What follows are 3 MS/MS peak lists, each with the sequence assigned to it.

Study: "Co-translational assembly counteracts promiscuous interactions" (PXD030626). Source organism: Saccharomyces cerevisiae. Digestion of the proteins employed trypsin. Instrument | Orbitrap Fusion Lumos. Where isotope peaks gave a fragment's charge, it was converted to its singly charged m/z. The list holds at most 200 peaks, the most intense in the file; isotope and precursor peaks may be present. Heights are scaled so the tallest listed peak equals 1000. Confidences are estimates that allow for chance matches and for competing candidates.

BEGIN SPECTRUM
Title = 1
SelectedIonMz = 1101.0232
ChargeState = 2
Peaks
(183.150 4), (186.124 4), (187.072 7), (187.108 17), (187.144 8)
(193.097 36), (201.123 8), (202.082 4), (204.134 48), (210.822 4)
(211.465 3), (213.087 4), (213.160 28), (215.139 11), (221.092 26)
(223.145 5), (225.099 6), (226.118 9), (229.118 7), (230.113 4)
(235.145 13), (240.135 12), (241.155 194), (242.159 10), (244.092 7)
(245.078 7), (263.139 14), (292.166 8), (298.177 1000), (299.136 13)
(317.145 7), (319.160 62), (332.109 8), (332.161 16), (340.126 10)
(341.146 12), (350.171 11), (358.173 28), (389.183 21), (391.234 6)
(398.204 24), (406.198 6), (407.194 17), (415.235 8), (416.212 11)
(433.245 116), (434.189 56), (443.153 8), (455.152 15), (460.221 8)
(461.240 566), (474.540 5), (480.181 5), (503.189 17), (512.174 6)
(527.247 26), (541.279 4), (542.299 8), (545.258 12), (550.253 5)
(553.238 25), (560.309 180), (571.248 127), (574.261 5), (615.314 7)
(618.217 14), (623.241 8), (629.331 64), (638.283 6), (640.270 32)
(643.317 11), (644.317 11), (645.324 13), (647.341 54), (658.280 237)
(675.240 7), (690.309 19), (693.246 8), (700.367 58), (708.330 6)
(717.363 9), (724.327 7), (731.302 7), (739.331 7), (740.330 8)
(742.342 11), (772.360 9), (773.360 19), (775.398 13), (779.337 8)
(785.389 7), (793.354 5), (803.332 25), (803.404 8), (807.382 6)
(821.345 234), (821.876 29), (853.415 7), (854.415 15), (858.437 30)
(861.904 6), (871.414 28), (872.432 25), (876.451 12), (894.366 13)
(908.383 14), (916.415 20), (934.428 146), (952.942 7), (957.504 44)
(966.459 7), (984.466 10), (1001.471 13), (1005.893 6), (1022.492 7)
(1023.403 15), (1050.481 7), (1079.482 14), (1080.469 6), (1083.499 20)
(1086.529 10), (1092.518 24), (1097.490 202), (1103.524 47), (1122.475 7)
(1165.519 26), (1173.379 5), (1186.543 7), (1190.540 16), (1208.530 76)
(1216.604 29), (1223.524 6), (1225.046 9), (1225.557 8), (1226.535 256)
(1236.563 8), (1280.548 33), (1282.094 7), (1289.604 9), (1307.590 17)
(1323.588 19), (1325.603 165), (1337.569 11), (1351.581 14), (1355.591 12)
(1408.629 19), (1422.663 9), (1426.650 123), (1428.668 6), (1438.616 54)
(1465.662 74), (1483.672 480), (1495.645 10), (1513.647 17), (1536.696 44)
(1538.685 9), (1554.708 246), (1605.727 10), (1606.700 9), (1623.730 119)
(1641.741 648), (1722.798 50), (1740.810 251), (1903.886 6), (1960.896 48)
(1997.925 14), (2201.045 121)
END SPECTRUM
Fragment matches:
ion	m/z
b3	298.18
y15	1641.74
b4	461.24
y13	1483.67
y10	1226.54
y16	1740.81
y14	1554.71
y6	658.28
y7	821.35
y9	1097.49
b2	241.16
b5	560.31
y11	1325.60
y8	934.43
y5	571.25
y12	1426.65
prec	2201.05
y15-H2O	1623.73
a4	433.25
y10-H2O	1208.53
y13-H2O	1465.66
b6-H2O	629.33
y3	319.16
b7-H2O	700.37
y4	434.19
b6	647.34
y16-H2O	1722.80
y2	204.13
y18	1960.90
y14-H2O	1536.70
b10-H2O	957.50
int GY-CO	193.10
y6-H2O	640.27
b9-H2O	858.44
a2	213.16
int YLYS	527.25
int GY	221.09
y5-H2O	553.24
y7-H2O	803.33
prec-NH3^2+	1092.52
y8-H2O	916.42
y12-H2O	1408.63
int GYVS	407.19
int YSHD	503.19
y2-NH3	187.11
y11-H2O	1307.59
int YVS-H2O	332.16
int SHDD	455.15
y9-H2O	1079.48
b18	1997.93
int YV	263.14
b8	775.40
int YV-CO	235.15
b9	876.45
int YVS	350.17
y13^2+	742.34
int SHD	340.13
b2 isotope	242.16
int TV	201.12
b5-H2O	542.30
int VE	229.12
int SAGT	317.15
y9-NH3	1080.47
int SH	225.10
int EYL	406.20
y16-H2O^2+	861.90
y17	1903.89
b2-H2O	223.15
y2-H2O	186.12
int AGT	230.11
ID: (fo)-LVGYVSAGTVEYLYSHDDGK
Confidence in the match: 90%
Runners-up: -
Error: -0.3 ppm
Intensity explained: 86%
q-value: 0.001
Protein match: Acetyl-CoA carboxylase (ACC1, Q00955)
Taxon: Saccharomyces cerevisiae
Measured neutral mass: 2200.032 Da
Order taken from the database: L1-V2, G19-K20

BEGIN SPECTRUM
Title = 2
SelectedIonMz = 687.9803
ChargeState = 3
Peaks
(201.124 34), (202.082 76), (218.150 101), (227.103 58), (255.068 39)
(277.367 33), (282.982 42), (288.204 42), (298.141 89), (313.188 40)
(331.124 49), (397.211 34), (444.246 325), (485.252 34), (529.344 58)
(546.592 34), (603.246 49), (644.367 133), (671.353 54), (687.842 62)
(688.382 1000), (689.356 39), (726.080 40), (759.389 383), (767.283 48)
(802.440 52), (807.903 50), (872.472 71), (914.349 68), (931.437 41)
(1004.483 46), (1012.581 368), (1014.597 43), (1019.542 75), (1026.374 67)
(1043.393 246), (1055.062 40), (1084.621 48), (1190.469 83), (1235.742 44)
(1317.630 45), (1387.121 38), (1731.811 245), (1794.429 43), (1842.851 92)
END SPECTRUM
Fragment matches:
ion	m/z
y7	759.39
y4	444.25
b9	1043.39
y15	1731.81
y6	644.37
y2	218.15
y16-H2O	1842.85
int PEA	298.14
b10	1190.47
b2	202.08
y9	1019.54
y8	872.47
b8	914.35
b9-NH3	1026.37
int PE	227.10
b3	331.12
b7	767.28
y2-NH3	201.12
ID: NSEAEDVFEFLDSLPEAK and a sodium ion in place of a proton (+21.982 Da), position not fixed by the fragments
Confidence in the match: 90%
Runners-up: -
Protein match: Maintenance of telomere capping protein 1 (MTC1, P47018)
Taxon: Saccharomyces cerevisiae
Measured neutral mass: 2060.919 Da

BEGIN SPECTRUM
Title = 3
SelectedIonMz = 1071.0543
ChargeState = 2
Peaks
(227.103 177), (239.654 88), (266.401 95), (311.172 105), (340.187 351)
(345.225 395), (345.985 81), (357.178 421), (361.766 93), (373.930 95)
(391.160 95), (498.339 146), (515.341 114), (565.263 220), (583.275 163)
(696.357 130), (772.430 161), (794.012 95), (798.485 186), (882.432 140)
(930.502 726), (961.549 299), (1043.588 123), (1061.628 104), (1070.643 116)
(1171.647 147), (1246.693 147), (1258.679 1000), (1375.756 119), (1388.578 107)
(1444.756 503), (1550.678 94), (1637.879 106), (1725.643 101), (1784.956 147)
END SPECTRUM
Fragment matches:
ion	m/z
b3	357.18
y9	961.55
y8	798.49
y11	1246.69
y4	498.34
y10-NH3	1043.59
y12	1375.76
int ENF	391.16
ID: LENFFNEWVYGSGVPILR with an M+1 precursor
Confidence in the match: 85%
Runners-up: anything else (15%)
Intensity explained: 21%
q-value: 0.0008
Protein match: Transcription initiation factor TFIID subunit 2 (TAF2, P23255)
Taxon: Saccharomyces cerevisiae
Measured neutral mass: 2140.094 Da (M+1 peak)
Order taken from the database: L1-N3, F4-N6, W8-V9, G11-V14, P15-R18